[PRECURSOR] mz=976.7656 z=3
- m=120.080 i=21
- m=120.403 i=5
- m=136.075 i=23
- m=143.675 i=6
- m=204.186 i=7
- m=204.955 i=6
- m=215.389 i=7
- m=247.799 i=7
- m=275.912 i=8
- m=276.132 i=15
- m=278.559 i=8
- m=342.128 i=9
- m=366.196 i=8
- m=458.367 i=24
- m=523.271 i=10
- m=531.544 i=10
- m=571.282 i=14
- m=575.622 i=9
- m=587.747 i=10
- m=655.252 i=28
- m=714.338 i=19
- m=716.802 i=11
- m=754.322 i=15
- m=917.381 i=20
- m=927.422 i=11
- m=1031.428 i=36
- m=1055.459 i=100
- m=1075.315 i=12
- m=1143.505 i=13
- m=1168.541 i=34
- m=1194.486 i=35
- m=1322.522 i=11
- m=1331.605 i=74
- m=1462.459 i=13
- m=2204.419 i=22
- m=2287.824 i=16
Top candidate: LREGEEPDELYFQQYNYVDDYDK (prob. 90%)
Mods: none; Calculated mass: 2927.2774 Da; Precursor mass error: -0.8 ppm; Intensity explained: 65%; Backbone bonds with an ion: 9 of 22; Precursor neutral mass: 2927.275 Da
Fragment matches: 655.252 is y5, 754.322 is y6, 917.381 is y7, 1031.428 is y8, 1194.486 is y9, 714.338 is b6, 1055.459 is b9, 1168.541 is b10, 1331.605 is b11, 716.802 is y11-H2O(2+), 276.132 is int. FQ, 342.128 is int. EPD, 120.080 is imm(F), 136.075 is imm(Y)

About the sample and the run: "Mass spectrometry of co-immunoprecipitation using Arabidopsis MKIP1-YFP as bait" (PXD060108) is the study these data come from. Taxonomy: Arabidopsis thaliana. Recorded for this sample: strain: Col-0; extract: anti-YFP co-immunoprecipitate. Proteins were cut into peptides with trypsin. Instrument for these spectra: Q Exactive. Processing: isotope clusters collapsed and converted to charge 1; other peaks left as measured.